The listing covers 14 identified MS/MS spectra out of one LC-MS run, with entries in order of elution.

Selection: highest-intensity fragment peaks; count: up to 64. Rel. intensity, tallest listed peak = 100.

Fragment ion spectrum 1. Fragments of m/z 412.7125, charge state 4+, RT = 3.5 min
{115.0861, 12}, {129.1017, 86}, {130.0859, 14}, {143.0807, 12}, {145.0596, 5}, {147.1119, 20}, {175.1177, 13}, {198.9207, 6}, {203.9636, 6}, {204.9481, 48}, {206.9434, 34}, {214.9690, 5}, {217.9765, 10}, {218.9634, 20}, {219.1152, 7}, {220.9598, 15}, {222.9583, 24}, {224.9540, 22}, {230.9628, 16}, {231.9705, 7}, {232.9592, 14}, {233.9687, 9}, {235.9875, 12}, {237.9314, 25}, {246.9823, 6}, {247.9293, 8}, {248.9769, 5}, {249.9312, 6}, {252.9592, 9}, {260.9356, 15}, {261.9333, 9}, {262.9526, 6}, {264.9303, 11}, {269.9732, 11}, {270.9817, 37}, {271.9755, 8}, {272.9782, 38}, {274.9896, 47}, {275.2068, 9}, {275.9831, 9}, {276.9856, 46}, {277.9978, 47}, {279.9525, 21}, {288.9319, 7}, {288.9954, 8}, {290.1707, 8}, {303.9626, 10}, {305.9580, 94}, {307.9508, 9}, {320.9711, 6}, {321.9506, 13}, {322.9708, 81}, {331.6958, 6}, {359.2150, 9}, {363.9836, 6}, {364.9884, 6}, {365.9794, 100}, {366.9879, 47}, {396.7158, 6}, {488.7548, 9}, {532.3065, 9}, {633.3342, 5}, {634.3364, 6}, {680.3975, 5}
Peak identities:
147.1119: y1 +K
275.2068: y2 +K
532.3065: y5 +DAA
359.2150: y7 2+ +GK
488.7548: y10 2+ +SGD
129.1017: y1-H2O
130.0859: y1-NH3
219.1152: a2
396.7158: parent-CH4SO 4+
Proposed sequence: M(ox)VKPAESGDGKDAAKK [0.90]
Mods: oxidation on M1; Calculated mass: 1646.8298 Da; Precursor error: -5.4 ppm; Protein match: ATP-dependent Clp protease proteolytic subunit (clpP, A0A0K2G6Z7)

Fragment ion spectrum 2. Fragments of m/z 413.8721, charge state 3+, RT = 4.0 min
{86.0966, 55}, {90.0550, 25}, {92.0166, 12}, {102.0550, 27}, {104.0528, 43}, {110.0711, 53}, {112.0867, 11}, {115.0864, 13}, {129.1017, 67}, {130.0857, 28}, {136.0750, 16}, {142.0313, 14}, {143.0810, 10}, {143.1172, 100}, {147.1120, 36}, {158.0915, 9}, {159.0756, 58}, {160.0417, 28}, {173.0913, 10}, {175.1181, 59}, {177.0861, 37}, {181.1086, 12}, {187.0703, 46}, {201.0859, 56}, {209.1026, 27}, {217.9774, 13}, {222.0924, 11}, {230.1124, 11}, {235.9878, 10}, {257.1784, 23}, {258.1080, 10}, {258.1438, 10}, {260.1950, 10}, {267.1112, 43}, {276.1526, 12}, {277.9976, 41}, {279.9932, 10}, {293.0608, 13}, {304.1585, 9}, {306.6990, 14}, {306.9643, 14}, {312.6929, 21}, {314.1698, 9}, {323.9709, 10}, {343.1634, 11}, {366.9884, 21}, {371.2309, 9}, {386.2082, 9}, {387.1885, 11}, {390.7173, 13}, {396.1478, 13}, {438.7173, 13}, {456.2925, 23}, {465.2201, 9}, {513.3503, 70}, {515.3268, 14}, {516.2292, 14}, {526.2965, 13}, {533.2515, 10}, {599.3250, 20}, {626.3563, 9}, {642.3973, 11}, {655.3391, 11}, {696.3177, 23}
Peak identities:
90.0550: y1 +A
177.0861: y2 +S
209.1026: b2 +HA
465.2201: b5 +AGQ
159.0756: y2-H2O
230.1124: y3-H2O
181.1086: a2
102.0550: E immonium
110.0711: H immonium
Proposed sequence: HAAGQKGEAAAASA [0.90]
Mods: none; Calculated mass: 1238.6004 Da; Precursor error: -4.7 ppm; Protein match: Uncharacterized protein (NITMOv2_1178, A0A0K2G9S1)

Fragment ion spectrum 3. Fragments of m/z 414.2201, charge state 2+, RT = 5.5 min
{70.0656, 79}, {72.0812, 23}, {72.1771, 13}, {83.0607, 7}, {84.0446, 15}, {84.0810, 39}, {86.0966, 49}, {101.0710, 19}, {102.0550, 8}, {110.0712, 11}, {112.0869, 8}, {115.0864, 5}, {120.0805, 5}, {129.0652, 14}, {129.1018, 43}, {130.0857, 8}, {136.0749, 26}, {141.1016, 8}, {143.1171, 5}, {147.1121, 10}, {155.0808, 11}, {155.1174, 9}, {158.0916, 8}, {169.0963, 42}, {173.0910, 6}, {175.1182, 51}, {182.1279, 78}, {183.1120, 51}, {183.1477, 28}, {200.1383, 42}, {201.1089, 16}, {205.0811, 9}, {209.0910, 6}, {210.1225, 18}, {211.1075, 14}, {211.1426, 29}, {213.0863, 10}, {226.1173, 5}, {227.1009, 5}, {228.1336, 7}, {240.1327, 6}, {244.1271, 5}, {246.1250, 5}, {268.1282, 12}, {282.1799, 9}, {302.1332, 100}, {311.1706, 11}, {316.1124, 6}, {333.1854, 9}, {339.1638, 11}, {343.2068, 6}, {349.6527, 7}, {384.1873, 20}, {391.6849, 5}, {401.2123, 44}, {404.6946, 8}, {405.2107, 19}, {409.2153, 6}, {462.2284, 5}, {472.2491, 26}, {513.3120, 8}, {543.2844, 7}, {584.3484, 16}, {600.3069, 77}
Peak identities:
175.1182: y1 +R
401.2123: y3 +PE
472.2491: y4 +A
543.2844: y5 +A
600.3069: y6 +G
228.1336: b2 +QV
158.0916: y1-NH3
384.1873: y3-NH3
210.1225: b2-H2O
211.1075: b2-NH3
268.1282: b3-NH3
339.1638: b4-NH3
409.2153: b5-H2O
101.0710: a1
200.1383: a2
405.2107: parent-H2O 2+
240.1327: int. AAP
70.0656: P immonium
72.0812: V immonium
84.0446: E-H2O immonium
102.0550: E immonium
112.0869: R-NH3 immonium
Proposed sequence: QVGAAPER [0.99]
Mods: none; Calculated mass: 826.4297 Da; Precursor error: -4.9 ppm; Protein match: phosphoglycolate phosphatase (NITMOv2_4604, A0A0K2GJ61)

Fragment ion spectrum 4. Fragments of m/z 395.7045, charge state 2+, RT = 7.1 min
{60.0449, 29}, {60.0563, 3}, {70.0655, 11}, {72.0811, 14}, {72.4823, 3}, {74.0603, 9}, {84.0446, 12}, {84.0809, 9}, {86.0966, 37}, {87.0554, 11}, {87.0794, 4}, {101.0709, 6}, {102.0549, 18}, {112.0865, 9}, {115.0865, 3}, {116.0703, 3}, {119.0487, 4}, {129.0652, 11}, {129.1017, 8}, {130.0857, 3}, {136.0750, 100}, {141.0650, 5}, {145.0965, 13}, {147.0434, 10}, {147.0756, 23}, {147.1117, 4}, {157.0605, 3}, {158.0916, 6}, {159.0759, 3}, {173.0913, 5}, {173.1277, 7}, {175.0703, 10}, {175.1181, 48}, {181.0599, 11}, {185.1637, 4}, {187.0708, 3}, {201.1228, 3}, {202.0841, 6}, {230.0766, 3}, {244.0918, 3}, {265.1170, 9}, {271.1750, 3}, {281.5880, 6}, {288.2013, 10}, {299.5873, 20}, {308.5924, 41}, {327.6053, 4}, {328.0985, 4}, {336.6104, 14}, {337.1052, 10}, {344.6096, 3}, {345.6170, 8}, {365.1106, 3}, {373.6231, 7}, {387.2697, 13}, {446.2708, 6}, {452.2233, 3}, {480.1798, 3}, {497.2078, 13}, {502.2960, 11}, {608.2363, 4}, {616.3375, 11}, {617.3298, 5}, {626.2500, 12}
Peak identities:
175.1181: y1 +R
288.2013: y2 +L
387.2697: y3 +V
502.2960: y4 +D
616.3375: y5 +N
175.0703: b2 +SS
158.0916: y1-NH3
271.1750: y2-NH3
157.0605: b2-H2O
60.0449: a1
147.0756: a2
72.0811: V immonium
86.0966: L/I immonium
87.0554: N immonium
112.0865: R-NH3 immonium
Proposed sequence: SSNDVLR [0.98]
Mods: none; Calculated mass: 789.3981 Da; Precursor error: -4.6 ppm; Protein match: TonB protein (NITMOv2_3698, A0A0K2GGK2)

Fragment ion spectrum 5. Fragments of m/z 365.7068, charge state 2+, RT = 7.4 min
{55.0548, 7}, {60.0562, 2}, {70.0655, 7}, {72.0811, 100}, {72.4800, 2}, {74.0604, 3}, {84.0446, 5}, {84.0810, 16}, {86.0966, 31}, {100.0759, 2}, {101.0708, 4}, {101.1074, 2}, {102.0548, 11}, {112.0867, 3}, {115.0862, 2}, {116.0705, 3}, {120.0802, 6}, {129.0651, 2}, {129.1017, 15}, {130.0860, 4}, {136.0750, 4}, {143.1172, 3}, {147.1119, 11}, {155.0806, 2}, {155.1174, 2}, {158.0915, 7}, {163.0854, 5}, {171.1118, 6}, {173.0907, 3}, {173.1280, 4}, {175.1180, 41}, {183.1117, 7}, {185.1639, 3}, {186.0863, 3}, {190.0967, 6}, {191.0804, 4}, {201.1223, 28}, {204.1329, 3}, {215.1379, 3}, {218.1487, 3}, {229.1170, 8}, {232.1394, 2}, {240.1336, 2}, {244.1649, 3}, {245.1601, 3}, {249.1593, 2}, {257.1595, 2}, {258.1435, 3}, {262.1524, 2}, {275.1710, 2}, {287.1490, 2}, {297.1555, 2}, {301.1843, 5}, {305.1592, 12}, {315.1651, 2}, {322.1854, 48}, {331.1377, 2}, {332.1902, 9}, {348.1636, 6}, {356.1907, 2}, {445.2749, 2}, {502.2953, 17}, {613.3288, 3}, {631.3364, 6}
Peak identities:
147.1119: y1 +K
275.1710: y2 +Q
332.1902: y3 +G
445.2749: y4 +L
502.2953: y5 +G
631.3364: y6 +E
229.1170: b2 +VE
129.1017: y1-H2O
130.0860: y1-NH3
257.1595: y2-H2O
315.1651: y3-NH3
613.3288: y6-H2O
201.1223: a2
258.1435: a3
143.1172: int. GL-CO
158.0915: int. GQ-CO
171.1118: int. GL
186.0863: int. GQ
356.1907: int. GLGQ
72.0811: V immonium
84.0446: E-H2O immonium
84.0810: K-NH3 immonium
86.0966: L/I immonium
101.0708: Q immonium
101.1074: K immonium
102.0548: E immonium
Proposed sequence: VEGLGQK [0.99]
Mods: none; Calculated mass: 729.4021 Da; Precursor error: -4.2 ppm; Protein match: Putative Tol-Pal system protein YbgF (Modular protein) (NITMOv2_3694, A0A0K2GGL8)

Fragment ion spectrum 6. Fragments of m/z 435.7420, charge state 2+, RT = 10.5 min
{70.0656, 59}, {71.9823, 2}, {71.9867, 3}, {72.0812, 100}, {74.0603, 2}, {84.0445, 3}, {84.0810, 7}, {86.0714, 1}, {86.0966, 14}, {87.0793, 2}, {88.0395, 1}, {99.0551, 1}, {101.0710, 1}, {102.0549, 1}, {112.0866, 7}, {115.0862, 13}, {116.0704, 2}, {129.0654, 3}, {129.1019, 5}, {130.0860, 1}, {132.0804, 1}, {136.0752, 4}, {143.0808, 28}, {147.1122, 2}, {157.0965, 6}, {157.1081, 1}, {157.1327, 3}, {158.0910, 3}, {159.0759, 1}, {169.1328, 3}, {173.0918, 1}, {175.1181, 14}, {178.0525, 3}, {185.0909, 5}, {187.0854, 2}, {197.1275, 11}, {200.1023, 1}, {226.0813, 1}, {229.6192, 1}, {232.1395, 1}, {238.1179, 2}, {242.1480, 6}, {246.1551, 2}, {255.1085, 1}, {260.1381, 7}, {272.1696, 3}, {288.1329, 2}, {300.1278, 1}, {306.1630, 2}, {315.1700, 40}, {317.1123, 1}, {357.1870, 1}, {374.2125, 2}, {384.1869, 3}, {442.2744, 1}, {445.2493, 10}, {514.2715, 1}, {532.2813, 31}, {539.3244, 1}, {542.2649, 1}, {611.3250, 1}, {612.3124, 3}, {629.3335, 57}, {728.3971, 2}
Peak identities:
175.1181: y1 +R
246.1551: y2 +A
374.2125: y3 +Q
445.2493: y4 +A
532.2813: y5 +S
629.3335: y6 +P
315.1700: y6 2+
728.3971: y7 +V
143.0808: b2 +AA
242.1480: b3 +V
157.1081: y1-H2O
158.0910: y1-NH3
357.1870: y3-NH3
514.2715: y5-H2O
611.3250: y6-H2O
612.3124: y6-NH3
306.1630: y6-H2O 2+
115.0862: a2
157.0965: int. PS-CO
159.0759: int. SA
169.1328: int. VP-CO
185.0909: int. PS
197.1275: int. VP
200.1023: int. AQ
384.1869: int. PSAQ
70.0656: P immonium
72.0812: V immonium
84.0445: Q-NH3 immonium
101.0710: Q immonium
112.0866: R-NH3 immonium
Proposed sequence: AAVPSAQAR [0.99]
Mods: none; Calculated mass: 869.4719 Da; Precursor error: -2.8 ppm; Protein match: Putative Efflux transporter, membrane fusion protein (NITMOv2_4292, A0A0K2GIH5)

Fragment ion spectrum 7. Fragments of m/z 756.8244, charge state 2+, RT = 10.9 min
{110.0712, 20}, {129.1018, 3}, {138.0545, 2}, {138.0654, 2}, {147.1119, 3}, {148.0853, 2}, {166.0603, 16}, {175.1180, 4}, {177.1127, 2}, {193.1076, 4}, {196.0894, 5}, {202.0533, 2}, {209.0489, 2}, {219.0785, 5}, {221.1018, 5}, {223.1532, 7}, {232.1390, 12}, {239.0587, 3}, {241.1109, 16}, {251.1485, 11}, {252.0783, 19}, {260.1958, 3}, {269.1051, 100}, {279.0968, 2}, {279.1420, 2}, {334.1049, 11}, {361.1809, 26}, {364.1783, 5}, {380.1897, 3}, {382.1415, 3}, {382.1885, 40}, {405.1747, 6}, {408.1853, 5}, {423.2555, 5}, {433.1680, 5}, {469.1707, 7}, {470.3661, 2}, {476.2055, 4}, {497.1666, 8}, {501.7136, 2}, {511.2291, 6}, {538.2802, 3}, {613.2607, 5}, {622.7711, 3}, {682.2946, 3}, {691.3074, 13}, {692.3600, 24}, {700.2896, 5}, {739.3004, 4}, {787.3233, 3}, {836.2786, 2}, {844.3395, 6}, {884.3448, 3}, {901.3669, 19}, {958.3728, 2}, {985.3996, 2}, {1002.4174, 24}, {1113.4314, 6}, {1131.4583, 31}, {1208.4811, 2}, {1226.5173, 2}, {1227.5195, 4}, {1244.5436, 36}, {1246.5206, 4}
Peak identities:
175.1180: y1 +R
232.1390: y2 +G
361.1809: y3 +E
476.2055: y4 +D
613.2607: y5 +H
700.2896: y6 +S
787.3233: y7 +S
844.3395: y8 +G
901.3669: y9 +G
1002.4174: y10 +T
501.7136: y10 2+
1131.4583: y11 +E
1244.5436: y12 +L
622.7711: y12 2+
691.3074: y13 2+ +H
269.1051: b2 +MH
382.1885: b3 +L
511.2291: b4 +E
682.2946: y6-H2O
884.3448: y9-NH3
985.3996: y10-NH3
1113.4314: y11-H2O
1226.5173: y12-H2O
1227.5195: y12-NH3
364.1783: b3-H2O
241.1109: a2
223.1532: int. HL-CO
251.1485: int. HL
380.1897: int. HLE
110.0712: H immonium
Proposed sequence: MHLETGGSSHDEGR [0.99]
Mods: none; Calculated mass: 1511.6423 Da; Precursor error: -5.3 ppm; Protein match: Uncharacterized protein (NITMOv2_1768, A0A0K2GB67)

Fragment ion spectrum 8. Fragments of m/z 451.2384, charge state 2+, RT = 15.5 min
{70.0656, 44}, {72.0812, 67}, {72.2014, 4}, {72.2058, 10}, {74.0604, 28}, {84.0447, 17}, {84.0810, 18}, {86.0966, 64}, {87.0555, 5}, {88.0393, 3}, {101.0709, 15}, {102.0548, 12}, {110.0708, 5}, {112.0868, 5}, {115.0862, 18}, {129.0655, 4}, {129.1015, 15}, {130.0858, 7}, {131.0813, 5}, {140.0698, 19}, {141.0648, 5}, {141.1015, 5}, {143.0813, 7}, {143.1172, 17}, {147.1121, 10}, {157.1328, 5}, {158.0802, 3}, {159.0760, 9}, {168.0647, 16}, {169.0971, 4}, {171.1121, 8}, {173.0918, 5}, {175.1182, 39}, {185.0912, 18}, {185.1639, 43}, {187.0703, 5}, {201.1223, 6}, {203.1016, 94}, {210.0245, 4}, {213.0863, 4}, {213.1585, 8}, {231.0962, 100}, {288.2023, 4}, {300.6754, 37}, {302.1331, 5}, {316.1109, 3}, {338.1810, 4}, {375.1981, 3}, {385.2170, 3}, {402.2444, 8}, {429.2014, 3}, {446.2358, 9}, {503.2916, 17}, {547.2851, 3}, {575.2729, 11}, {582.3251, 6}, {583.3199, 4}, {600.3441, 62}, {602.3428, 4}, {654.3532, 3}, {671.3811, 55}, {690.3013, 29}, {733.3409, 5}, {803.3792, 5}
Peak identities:
175.1182: y1 +R
288.2023: y2 +L
402.2444: y3 +N
503.2916: y4 +T
600.3441: y5 +P
300.6754: y5 2+
671.3811: y6 +A
231.0962: b2 +TE
302.1331: b3 +A
385.2170: y3-NH3
583.3199: y5-NH3
654.3532: y6-NH3
213.0863: b2-H2O
74.0604: a1
203.1016: a2
141.1015: int. AP-CO
169.0971: int. AP
70.0656: P immonium
84.0447: E-H2O immonium
86.0966: L/I immonium
87.0555: N immonium
102.0548: E immonium
112.0868: R-NH3 immonium
Proposed sequence: TEAPTNLR [0.99]
Mods: none; Calculated mass: 900.4665 Da; Precursor error: -4.7 ppm; Protein match: Putative RNA polymerase sigma-E factor (Sigma-24) (NITMOv2_4588, A0A0K2GJ48)

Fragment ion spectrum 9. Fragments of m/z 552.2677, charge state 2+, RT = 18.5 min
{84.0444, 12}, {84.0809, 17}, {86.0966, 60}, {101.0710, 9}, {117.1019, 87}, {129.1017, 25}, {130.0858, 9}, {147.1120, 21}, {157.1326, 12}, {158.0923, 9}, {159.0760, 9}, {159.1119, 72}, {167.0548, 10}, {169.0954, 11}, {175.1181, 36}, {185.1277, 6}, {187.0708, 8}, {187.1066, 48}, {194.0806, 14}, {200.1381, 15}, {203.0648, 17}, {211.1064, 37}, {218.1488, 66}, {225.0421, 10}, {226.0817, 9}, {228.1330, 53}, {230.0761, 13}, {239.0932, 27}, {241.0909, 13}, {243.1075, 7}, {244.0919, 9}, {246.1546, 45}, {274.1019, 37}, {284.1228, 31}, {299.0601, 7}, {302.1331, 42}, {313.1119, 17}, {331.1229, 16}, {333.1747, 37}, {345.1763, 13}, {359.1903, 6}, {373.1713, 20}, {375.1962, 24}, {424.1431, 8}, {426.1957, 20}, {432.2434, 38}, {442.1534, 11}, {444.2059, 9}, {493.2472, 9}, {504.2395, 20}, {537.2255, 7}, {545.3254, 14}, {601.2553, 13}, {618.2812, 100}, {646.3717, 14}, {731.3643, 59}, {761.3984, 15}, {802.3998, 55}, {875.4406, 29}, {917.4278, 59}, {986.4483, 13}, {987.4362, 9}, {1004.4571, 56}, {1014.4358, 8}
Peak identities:
175.1181: y1 +R
246.1546: y2 +A
375.1962: y3 +E
504.2395: y4 +E
618.2812: y5 +N
731.3643: y6 +I
802.3998: y7 +A
917.4278: y8 +D
1004.4571: y9 +S
187.1066: b2 +VS
302.1331: b3 +D
373.1713: b4 +A
158.0923: y1-NH3
601.2553: y5-NH3
986.4483: y9-H2O
987.4362: y9-NH3
169.0954: b2-H2O
284.1228: b3-H2O
159.1119: a2
345.1763: a4
157.1326: int. AI-CO
159.0760: int. DA-CO
185.1277: int. AI
187.0708: int. DA
203.0648: int. SD
226.0817: int. NE-H2O
244.0919: int. NE
274.1019: int. SDA
84.0444: E-H2O immonium
86.0966: L/I immonium
Proposed sequence: VSDAINEEAR [0.99]
Mods: none; Calculated mass: 1102.5255 Da; Precursor error: -4.2 ppm; Protein match: Uncharacterized protein (NITMOv2_4189, A0A0K2GI85)
Likely co-fragmented peptide: VQNDTIVDAK (2+, m/z 551.79): y1 147.1120, y2 218.1488, b2 228.1330, y3 333.1747, y4 432.2434, y5 545.3254, y6 646.3717, y7 761.3984, y8 875.4406

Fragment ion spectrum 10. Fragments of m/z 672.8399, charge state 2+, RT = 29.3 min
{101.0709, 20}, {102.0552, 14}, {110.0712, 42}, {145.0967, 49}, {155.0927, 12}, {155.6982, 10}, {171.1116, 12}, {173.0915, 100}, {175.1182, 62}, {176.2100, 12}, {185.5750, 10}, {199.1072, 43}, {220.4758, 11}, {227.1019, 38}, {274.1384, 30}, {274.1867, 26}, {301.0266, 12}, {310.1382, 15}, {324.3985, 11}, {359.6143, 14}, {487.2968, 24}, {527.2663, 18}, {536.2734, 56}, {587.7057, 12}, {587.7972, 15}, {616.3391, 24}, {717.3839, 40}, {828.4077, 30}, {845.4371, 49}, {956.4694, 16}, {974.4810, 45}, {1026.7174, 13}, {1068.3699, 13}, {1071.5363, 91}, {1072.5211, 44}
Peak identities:
175.1182: y1 +R
487.2968: y4 +QAL
616.3391: y5 +E
717.3839: y6 +T
845.4371: y7 +Q
974.4810: y8 +E
1071.5363: y9 +P
536.2734: y9 2+
173.0915: b2 +TA
274.1384: b3 +T
956.4694: y8-H2O
527.2663: y9-H2O 2+
145.0967: a2
171.1116: int. TP-CO
199.1072: int. TP
227.1019: int. PE
101.0709: Q immonium
102.0552: E immonium
Proposed sequence: TATPEQTEQALR [0.99]
Mods: none; Calculated mass: 1343.6681 Da; Precursor error: -2.1 ppm; Protein match: Endonuclease III (nth, A0A0K2GJT8)

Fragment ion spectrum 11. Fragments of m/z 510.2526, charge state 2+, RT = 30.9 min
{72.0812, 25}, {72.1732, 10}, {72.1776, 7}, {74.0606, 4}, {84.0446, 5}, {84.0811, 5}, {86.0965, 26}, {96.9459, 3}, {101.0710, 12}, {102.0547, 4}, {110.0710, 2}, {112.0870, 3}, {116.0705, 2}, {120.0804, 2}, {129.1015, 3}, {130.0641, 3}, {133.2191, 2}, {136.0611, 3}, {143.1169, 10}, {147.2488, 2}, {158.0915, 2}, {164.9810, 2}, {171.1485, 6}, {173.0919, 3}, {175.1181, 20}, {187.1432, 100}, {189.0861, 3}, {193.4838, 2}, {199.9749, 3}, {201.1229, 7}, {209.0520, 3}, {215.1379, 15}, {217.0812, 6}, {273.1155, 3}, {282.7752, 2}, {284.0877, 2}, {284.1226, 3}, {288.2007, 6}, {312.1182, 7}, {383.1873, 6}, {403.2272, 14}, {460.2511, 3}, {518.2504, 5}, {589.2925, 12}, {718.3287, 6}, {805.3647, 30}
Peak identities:
175.1181: y1 +R
403.2272: y3 +LD
518.2504: y4 +D
589.2925: y5 +A
718.3287: y6 +E
805.3647: y7 +S
215.1379: b2 +TL
158.0915: y1-NH3
273.1155: y2-NH3
74.0606: a1
187.1432: a2
189.0861: int. SE-CO
201.1229: int. LS
217.0812: int. SE
84.0446: E-H2O immonium
86.0965: L/I immonium
102.0547: E immonium
112.0870: R-NH3 immonium
Proposed sequence: TLSEADLDR [0.99]
Mods: none; Calculated mass: 1018.4931 Da; Precursor error: -2.4 ppm; Protein match: Octaprenyl-diphosphate synthase (ispB, A0A0K2GGN4)

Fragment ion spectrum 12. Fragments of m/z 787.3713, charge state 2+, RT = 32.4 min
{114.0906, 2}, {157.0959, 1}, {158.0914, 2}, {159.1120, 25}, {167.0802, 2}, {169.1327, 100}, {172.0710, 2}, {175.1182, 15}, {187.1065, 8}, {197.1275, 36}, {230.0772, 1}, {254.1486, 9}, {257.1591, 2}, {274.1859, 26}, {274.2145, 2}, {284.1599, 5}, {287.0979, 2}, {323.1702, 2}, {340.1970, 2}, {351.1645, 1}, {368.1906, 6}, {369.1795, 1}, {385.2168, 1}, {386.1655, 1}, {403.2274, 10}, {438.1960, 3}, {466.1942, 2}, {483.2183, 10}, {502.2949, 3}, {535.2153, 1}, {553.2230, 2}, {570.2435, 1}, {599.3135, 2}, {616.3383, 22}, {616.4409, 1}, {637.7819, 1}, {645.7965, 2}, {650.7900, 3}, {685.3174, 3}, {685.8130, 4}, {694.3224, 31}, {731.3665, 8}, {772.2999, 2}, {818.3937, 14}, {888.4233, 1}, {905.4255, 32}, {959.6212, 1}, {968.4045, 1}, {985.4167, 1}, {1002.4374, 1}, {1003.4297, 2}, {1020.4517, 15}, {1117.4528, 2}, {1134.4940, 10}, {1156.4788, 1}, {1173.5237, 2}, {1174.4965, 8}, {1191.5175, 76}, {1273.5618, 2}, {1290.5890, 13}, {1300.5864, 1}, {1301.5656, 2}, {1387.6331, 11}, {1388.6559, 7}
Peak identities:
175.1182: y1 +R
274.1859: y2 +V
403.2274: y3 +E
502.2949: y4 +V
616.3383: y5 +N
731.3665: y6 +D
818.3937: y7 +S
905.4255: y8 +S
1020.4517: y9 +D
1134.4940: y10 +N
1191.5175: y11 +G
1290.5890: y12 +V
645.7965: y12 2+
1387.6331: y13 +P
694.3224: y13 2+
187.1065: b2 +SV
284.1599: b3 +P
158.0914: y1-NH3
257.1591: y2-NH3
385.2168: y3-H2O
599.3135: y5-NH3
1002.4374: y9-H2O
1003.4297: y9-NH3
1174.4965: y11-NH3
1273.5618: y12-NH3
685.3174: y13-H2O 2+
685.8130: y13-NH3 2+
159.1120: a2
157.0959: int. VG
169.1327: int. VP-CO
172.0710: int. GN
197.1275: int. VP
230.0772: int. ND
254.1486: int. PVG
287.0979: int. GND
368.1906: int. PVGN
386.1655: int. VGND
483.2183: int. PVGND
Proposed sequence: SVPVGNDSSDNVEVR [0.99]
Mods: none; Calculated mass: 1572.7380 Da; Precursor error: -6.3 ppm; Protein match: Serine--tRNA ligase (serS, A0A0K2GAW0)

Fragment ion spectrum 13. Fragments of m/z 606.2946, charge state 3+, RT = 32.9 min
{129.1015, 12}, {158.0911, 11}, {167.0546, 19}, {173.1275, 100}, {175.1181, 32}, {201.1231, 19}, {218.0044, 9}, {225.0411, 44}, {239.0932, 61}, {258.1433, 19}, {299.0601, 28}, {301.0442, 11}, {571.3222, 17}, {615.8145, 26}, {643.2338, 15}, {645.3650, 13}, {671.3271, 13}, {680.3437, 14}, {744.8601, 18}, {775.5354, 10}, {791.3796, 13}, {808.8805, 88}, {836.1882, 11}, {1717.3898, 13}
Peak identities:
175.1181: y1 +R
645.3650: y7
615.8145: y13 2+
680.3437: y14 2+ +E
744.8601: y15 2+ +E
808.8805: y17 2+ +GA
201.1231: b2 +SL
258.1433: b3 +G
158.0911: y1-NH3
571.3222: y6-NH3
671.3271: y14-H2O 2+
173.1275: a2
Proposed sequence: SLGAEEGAGREDGSLAAAR [0.90]
Mods: none; Calculated mass: 1815.8711 Da; Precursor error: -5.0 ppm; Protein match: Acetoacetate metabolism regulatory protein AtoC (atoC, A0A0K2GEA7)

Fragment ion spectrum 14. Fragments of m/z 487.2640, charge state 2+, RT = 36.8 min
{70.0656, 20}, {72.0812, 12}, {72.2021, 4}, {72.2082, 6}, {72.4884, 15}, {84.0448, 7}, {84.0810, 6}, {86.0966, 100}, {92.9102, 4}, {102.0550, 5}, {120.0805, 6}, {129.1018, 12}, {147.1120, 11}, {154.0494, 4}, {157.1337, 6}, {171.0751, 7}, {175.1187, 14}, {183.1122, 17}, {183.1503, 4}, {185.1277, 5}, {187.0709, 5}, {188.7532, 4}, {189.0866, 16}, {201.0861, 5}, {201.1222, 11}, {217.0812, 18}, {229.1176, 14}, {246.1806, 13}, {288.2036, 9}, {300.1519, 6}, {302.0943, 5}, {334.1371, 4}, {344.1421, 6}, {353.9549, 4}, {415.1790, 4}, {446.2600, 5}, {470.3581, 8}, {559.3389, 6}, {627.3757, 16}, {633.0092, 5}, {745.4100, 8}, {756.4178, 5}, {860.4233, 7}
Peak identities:
147.1120: y1 +K
246.1806: y2 +V
446.2600: y4 +AE
559.3389: y5 +L
745.4100: y7 +DA
860.4233: y8 +D
229.1176: b2 +LD
344.1421: b3 +D
415.1790: b4 +A
129.1018: y1-H2O
201.1222: a2
157.1337: int. AL-CO
185.1277: int. AL
187.0709: int. DA
201.0861: int. AE
300.1519: int. DAL
302.0943: int. DDA
72.0812: V immonium
84.0448: E-H2O immonium
84.0810: K-NH3 immonium
86.0966: L/I immonium
102.0550: E immonium
Proposed sequence: LDDALAEVK [0.99]
Mods: none; Calculated mass: 972.5128 Da; Precursor error: +0.7 ppm; Protein match: Uncharacterized protein (NITMOv2_3620, A0A0K2GHC3)

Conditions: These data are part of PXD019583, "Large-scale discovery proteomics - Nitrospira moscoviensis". Organism(s): Nitrospira moscoviensis. Sample conditions: run type: fraction series; strain: M-1; genome: NZ_CP011801.1; material: cells; medium: NOB mineral salts medium with nitrite; setting: membrane bioreactor, steady state; extract: soluble protein fraction, high pH reversed-phase fractionated; fraction: high pH fraction 1. Enzymatic digestion was performed using trypsin. Tandem mass spectra were obtained on Q Exactive.